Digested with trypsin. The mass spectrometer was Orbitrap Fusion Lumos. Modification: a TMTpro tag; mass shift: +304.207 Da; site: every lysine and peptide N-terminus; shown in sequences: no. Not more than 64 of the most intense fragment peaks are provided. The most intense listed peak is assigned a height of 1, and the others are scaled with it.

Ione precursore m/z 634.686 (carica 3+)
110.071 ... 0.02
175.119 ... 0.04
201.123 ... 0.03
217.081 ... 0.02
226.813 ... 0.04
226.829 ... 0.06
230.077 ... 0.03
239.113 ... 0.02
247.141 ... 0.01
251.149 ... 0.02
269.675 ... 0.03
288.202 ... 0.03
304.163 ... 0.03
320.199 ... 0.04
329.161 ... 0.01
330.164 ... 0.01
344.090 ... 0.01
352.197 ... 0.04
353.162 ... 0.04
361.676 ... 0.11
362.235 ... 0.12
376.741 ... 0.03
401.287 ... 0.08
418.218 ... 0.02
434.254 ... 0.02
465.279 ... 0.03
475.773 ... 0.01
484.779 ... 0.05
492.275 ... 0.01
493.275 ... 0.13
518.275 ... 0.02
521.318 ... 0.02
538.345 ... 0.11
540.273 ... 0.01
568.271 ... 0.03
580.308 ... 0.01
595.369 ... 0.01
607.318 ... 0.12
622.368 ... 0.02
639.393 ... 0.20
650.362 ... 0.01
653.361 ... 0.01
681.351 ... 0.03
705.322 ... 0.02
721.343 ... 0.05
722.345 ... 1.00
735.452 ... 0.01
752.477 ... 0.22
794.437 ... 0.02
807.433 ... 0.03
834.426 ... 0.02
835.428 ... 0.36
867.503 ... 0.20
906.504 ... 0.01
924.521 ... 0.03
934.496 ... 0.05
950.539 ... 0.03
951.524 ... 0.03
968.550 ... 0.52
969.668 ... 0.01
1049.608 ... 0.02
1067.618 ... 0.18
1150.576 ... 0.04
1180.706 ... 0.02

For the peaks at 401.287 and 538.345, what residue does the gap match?
The gap comes to 137.058. The residue that fits is histidine (H), residue mass 137.059.

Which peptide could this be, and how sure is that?
GMNDLVTDITHLIR
Posterior probability: 99%

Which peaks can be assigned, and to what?
110.071: immonium H | 175.119: y1 | 201.123: int. VT | 217.081: int. TD | 230.077: int. ND | 239.113: int. TH | 251.149: int. HL | 269.675: y4++ | 288.202: y2 | 320.199: y5++ | 330.164: int. TDI | 352.197: int. ITH | 362.235: b1 | 376.741: y6++ | 401.287: y3 | 434.254: y7++ | 465.279: a2 | 475.773: y8-H2O++ | 484.779: y8++ | 493.275: b2 | 521.318: y4-NH3 | 538.345: y4 | 607.318: b3 | 622.368: y5-NH3 | 639.393: y5 | 705.322: b4-NH3 | 722.345: b4 | 735.452: y6-NH3 | 752.477: y6 | 807.433: a5 | 835.428: b5 | 867.503: y7 | 906.504: a6 | 934.496: b6 | 950.539: y8-H2O | 951.524: y8-NH3 | 968.550: y8 | 1049.608: y9-H2O | 1067.618: y9 | 1150.576: b8 | 1180.706: y10